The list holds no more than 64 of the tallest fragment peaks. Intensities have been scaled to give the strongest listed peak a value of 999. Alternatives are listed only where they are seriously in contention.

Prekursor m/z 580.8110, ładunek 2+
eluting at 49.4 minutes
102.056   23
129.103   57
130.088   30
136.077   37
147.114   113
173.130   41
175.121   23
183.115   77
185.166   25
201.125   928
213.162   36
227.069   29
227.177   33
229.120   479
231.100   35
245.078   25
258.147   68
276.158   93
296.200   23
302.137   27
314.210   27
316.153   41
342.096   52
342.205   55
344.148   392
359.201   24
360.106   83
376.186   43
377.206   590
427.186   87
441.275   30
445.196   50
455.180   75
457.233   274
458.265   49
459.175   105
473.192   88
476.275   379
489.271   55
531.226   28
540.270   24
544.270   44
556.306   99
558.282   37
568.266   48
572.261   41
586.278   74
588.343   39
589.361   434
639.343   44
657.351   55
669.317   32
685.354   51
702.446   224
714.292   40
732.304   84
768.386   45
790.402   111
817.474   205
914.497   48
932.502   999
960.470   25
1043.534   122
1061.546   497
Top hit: VEDDILVTEK
ID confidence: near certain, 99%
Calculated mass: 1159.5972 Da
Mass error: +8.8 ppm
Intensity explained: 83%
Measured neutral mass: 1159.607 Da
Explained peaks: 102.056 (imm(E)), 129.103 (y1-H2O+), 130.088 (y1-NH3+), 147.114 (y1+), 185.166 (int(LV-CO)), 201.125 (a2+), 213.162 (int(LV)), 227.069 (int(ED-H2O)), 227.177 (int(IL)), 229.120 (b2+), 231.100 (int(TE)), 245.078 (int(ED)), 258.147 (y2-H2O+), 276.158 (y2+), 296.200 (int(LVT-H2O)), 314.210 (int(LVT)), 316.153 (a3+), 342.096 (int(EDD-H2O)), 342.205 (int(DIL)), 344.148 (b3+), 360.106 (int(EDD)), 377.206 (y3+), 441.275 (int(DILV)), 457.233 (int(DDIL)), 458.265 (y4-H2O+), 459.175 (b4+), 473.192 (int(EDDI)), 476.275 (y4+), 544.270 (a5+), 572.261 (b5+), 589.361 (y5+), 702.446 (y6+), 817.474 (y7+), 914.497 (y8-H2O+), 932.502 (y8+), 1043.534 (y9-H2O+), 1061.546 (y9+)

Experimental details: Enzyme: trypsin. Fragmentation was carried out by HCD, with Orbitrap Fusion Lumos as the instrument.